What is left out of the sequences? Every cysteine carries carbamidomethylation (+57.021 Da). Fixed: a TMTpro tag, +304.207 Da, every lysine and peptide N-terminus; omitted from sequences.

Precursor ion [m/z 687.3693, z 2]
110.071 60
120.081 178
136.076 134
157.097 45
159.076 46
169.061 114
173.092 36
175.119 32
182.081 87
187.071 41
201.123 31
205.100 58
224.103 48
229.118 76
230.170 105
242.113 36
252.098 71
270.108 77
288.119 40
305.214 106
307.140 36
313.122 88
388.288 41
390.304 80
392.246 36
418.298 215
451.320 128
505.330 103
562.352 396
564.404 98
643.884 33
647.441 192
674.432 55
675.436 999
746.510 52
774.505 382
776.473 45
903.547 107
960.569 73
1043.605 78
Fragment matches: 182.08 = y1 +Y, 313.12 = y2 +M, 418.30 = b1 +I, 505.33 = b2 +S, 562.35 = b3 +G, 675.44 = b4 +L, 774.51 = b5 +V, 903.55 = b6 +E, 960.57 = b7 +G, 1043.61 = b8-H2O, 390.30 = a1, 647.44 = a4, 746.51 = a5, 159.08 = int GT, 169.06 = int EG-H2O, 187.07 = int EG, 201.12 = int VE-CO, 229.12 = int VE, 270.11 = int EGT-H2O, 288.12 = int EGT, 136.08 = immonium Y, 305.21 = intact tag
Assignment: ISGLVEGTMY (firm)
Mods: only the fixed ones | Molecular formula: C55[13C]7H101N11[15N]2O19S | Calculated monoisotopic mass: 1372.7233 Da | Share of listed intensity explained: 75% | Cleavages seen: 9 of 9 | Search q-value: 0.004 | Measured neutral mass: 1372.724 Da | Order not shown by the fragments: none

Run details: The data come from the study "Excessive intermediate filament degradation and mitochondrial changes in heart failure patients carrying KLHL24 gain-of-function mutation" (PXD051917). The sample was prepared from Homo sapiens. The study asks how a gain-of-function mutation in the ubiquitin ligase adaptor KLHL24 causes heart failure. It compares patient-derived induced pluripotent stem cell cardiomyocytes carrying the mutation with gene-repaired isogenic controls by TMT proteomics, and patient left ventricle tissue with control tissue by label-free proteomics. Enzyme used for proteolysis: trypsin. Instrument: Orbitrap Exploris 480; fragmentation: HCD.